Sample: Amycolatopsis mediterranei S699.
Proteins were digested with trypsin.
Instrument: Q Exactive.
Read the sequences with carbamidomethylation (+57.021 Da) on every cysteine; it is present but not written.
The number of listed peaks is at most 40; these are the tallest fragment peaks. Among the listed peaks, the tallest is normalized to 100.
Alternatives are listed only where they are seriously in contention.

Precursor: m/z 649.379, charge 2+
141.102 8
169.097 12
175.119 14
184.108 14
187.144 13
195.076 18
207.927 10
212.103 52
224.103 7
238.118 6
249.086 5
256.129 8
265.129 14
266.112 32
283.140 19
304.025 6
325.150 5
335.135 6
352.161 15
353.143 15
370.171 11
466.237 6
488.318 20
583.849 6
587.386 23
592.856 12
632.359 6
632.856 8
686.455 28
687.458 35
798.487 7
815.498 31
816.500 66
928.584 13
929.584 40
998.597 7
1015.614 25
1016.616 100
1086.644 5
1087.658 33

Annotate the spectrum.
175.119 y1
488.318 y4
587.386 y5
686.455 y6
815.498 y7
928.584 y8
1015.614 y9
1086.644 y10
212.103 b2
283.140 b3
370.171 b4
195.076 b2-NH3
265.129 b3-H2O
266.112 b3-NH3
352.161 b4-H2O
353.143 b4-NH3
184.108 a2
141.102 internal PA-CO
169.097 internal PA
238.118 internal PAS-H2O
256.129 internal PAS

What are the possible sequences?
NPASLEVVSLLR (99%)

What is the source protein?
Hypoxanthine phosphoribosyltransferase (RAM_44910, A0A9R0P715), residues 122 to 133.